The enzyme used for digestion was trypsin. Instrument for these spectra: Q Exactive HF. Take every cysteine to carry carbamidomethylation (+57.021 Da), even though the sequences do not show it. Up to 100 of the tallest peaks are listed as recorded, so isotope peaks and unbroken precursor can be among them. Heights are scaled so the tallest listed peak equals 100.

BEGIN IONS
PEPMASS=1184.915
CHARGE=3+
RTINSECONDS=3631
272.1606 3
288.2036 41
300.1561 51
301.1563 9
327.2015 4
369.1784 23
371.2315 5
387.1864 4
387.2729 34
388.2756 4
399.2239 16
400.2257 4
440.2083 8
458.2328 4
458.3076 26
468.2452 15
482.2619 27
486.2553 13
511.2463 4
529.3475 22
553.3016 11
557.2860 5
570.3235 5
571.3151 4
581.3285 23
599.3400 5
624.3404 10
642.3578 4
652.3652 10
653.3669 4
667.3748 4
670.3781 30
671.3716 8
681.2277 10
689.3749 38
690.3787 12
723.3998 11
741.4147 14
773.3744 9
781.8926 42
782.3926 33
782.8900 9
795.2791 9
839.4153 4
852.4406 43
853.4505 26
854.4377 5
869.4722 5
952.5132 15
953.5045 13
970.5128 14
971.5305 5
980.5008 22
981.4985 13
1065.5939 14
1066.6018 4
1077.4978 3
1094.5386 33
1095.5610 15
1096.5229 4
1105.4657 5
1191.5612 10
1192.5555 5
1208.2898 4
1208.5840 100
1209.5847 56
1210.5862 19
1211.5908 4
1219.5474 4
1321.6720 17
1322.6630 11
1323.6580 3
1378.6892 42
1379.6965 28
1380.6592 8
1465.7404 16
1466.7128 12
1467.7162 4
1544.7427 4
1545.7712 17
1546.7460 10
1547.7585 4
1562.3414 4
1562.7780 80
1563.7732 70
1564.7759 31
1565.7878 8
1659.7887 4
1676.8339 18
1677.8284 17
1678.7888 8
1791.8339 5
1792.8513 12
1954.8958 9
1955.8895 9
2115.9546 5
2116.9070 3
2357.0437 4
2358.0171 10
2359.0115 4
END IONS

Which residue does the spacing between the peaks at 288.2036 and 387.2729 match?
It works out to 99.0693, which fits valine (V) (residue mass 99.0684).

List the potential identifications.
DAIVSLAAQTLINQCYDNPSGINNQYCAAVIR (99%)

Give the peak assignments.
272.1606 -> a3 | 288.2036 -> y2 | 300.1561 -> b3 | 301.1563 -> b3 M+1 | 371.2315 -> a4 | 387.2729 -> y3 | 388.2756 -> y3 M+1 | 399.2239 -> b4 | 400.2257 -> b4 M+1 | 458.3076 -> y4 | 468.2452 -> b5-H2O | 486.2553 -> b5 | 529.3475 -> y5 | 581.3285 -> b6-H2O | 599.3400 -> b6 | 652.3652 -> b7-H2O | 653.3669 -> b7-H2O M+1 | 670.3781 -> b7 | 689.3749 -> y6 | 690.3787 -> y6 M+1 | 723.3998 -> b8-H2O | 741.4147 -> b8 | 773.3744 -> y14-NH3(2+) | 781.8926 -> y14(2+) | 782.3926 -> y14(2+) M+1 | 782.8900 -> y14(2+) M+2 | 852.4406 -> y7 | 853.4505 -> y7 M+1 | 869.4722 -> b9 | 952.5132 -> b10-H2O | 953.5045 -> b10-NH3 | 970.5128 -> b10 | 980.5008 -> y8 | 981.4985 -> y8 M+1 | 1065.5939 -> b11-H2O | 1066.6018 -> b11-H2O M+1 | 1094.5386 -> y9 | 1191.5612 -> y10-NH3 | 1192.5555 -> y10-NH3 M+1 | 1208.5840 -> y10 | 1209.5847 -> y10 M+1 | 1210.5862 -> y10 M+2 | 1211.5908 -> y10 M+3 | 1321.6720 -> y11 | 1378.6892 -> y12 | 1379.6965 -> y12 M+1 | 1562.7780 -> y14 | 1563.7732 -> y14 M+1 | 1564.7759 -> y14 M+2 | 1565.7878 -> y14 M+3 | 1659.7887 -> y15-NH3 | 1676.8339 -> y15 | 1677.8284 -> y15 M+1 | 1791.8339 -> y16 | 1954.8958 -> y17 | 1955.8895 -> y17 M+1 | 2357.0437 -> y20

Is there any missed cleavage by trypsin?
Missed sites: 0.

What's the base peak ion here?
m/z 1208.5840 is assigned as y10, that is, the last 10 residues (NNQYCAAVIR), charge 1+.

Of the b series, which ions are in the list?
b3, b4, b5, b6, b7, b8, b9 and b10.